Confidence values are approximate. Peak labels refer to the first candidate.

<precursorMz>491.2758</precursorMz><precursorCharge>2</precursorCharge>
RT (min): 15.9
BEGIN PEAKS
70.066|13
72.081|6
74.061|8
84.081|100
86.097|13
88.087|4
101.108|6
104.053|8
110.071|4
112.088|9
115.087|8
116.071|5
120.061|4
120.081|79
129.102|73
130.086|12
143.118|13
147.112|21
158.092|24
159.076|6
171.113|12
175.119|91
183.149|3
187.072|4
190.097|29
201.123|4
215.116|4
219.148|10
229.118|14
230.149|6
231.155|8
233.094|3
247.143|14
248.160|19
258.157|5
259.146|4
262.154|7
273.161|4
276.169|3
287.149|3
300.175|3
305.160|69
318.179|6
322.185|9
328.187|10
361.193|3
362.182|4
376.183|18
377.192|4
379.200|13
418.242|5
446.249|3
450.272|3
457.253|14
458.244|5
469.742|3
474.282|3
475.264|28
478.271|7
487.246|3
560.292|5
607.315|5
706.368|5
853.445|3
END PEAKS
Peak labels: immonium K-17 (84.081), immonium F (120.081), y1-18 (129.102), y1 (147.112), y2 (248.160), int(FVE) (376.183), y3 (379.200), y1-17 (130.086), int(VEV) (328.187), immonium M (104.053), immonium T (74.061), y4 (478.271), y2-18 (230.149), immonium V (72.081), a1 (101.108), y6 (706.368), y5 (607.315), b2-18 (258.157), b2-17 (259.146), y7 (853.445), b2 (276.169), b4-17 (487.246), y3-18 (361.193)
Proposed sequence: KFVEVMTK
Reliability: very high
Other contenders: none in contention
Molecular formula: C45H76N10O12S
Mass error: +0.6 ppm
Share of listed intensity explained: 47%
Backbone bonds with an ion: 7 of 7
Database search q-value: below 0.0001
From protein: Syntaxin-3 (Stx3, Q64704)
Protein positions: 126-133
Taxon: Mus musculus
Residues the ladder does not order: none

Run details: organism=Mus musculus. Experimental condition: strain: C57BL/6J; material: retina; extract: global proteome (no glycan enrichment). The protein sample was treated with trypsin for digestion. MS/MS on LTQ Orbitrap Velos, fragmentation by HCD.